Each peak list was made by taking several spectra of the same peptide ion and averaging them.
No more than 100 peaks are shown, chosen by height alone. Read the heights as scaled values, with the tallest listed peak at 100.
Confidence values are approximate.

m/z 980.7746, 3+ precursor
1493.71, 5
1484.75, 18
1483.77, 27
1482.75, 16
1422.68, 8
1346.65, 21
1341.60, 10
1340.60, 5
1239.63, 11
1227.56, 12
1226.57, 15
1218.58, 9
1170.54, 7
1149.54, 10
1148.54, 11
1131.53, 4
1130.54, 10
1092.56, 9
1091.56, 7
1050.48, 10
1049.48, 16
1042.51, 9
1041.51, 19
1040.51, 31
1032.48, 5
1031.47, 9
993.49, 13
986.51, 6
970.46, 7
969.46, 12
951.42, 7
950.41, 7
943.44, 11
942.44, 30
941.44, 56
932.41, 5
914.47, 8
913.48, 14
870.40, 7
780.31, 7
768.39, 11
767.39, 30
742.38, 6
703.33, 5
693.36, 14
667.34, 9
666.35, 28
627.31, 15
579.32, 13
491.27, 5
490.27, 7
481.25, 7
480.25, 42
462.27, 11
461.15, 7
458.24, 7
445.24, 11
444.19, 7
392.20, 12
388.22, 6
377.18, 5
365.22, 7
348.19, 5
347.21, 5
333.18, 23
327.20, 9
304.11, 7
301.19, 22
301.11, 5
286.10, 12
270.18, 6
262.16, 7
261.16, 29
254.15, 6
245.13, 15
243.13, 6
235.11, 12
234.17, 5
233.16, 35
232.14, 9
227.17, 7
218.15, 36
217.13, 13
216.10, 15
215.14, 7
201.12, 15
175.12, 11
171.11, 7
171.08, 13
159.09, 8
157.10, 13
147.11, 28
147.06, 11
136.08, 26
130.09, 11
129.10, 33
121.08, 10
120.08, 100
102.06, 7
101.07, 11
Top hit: GVLGYTEDDVVSTDFN[Oxidation]GEVC[Carbamidomethyl]TSVFDAK (99%)
Modified residues: oxidation on N16 and carbamidomethylation on C20
Monoisotopic mass: 2939.3019 Da
Backbone bonds with an ion: 14 of 26
Taxon: Escherichia coli
Residues the ladder does not order: G1-V2, T6-D9, S12-C20
What each peak is:
immonium E 102.06
immonium F 120.08
immonium F iso1 121.08
a2 129.10
y1-NH3 130.09
immonium Y 136.08
y1 147.11
b2 157.10
y2-NH3 201.12
y2 218.15
b3 270.18
internal-STD-H2O 286.10
internal-STD 304.11
b4 327.20
y3 333.18
internal-TEDD 461.15
a5 462.27
y4 480.25
y4 iso1 481.25
b5 490.27
b5 iso1 491.27
y5 579.32
y6 666.35
y6 iso1 667.34
y7 767.39
y7 iso1 768.39
b9-H2O 932.41
b9 950.41
b9 iso1 951.42
b10-H2O 1031.47
b10-H2O iso1 1032.48
b10 1049.48
b10 iso1 1050.48
b11-H2O 1130.54
b11-H2O iso1 1131.53
b11 1148.54
b11 iso1 1149.54

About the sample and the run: The sample material stems from Escherichia coli. The fragments were produced by HCD.